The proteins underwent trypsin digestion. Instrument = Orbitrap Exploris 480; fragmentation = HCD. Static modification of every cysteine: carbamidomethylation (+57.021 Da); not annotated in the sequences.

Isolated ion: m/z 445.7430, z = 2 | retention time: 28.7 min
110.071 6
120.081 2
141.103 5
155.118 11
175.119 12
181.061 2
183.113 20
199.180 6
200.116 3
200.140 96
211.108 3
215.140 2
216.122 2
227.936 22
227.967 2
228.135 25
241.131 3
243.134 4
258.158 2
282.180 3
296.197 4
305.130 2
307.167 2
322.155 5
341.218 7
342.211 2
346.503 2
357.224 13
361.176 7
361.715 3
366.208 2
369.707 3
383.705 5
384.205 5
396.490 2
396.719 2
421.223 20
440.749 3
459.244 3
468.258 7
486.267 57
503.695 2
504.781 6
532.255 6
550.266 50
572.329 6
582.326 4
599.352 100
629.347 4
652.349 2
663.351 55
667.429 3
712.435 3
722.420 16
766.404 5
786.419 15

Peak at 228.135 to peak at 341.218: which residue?
gap=113.083; residue=leucine or isoleucine (L/I); residue mass=113.084

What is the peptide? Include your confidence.
NLIEVM[+15.9949]R
Estimated confidence: secure

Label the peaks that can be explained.
175.119 y1, 200.140 a2, 211.108 b2-NH3, 215.140 internal IE-CO, 228.135 b2, 243.134 internal IE, 258.158 y2-CH4SO, 305.130 y2-NH3, 322.155 y2, 341.218 b3, 357.224 y3-CH4SO, 421.223 y3, 486.267 y4-CH4SO, 532.255 y4-H2O, 550.266 y4, 599.352 y5-CH4SO, 663.351 y5, 712.435 y6-CH4SO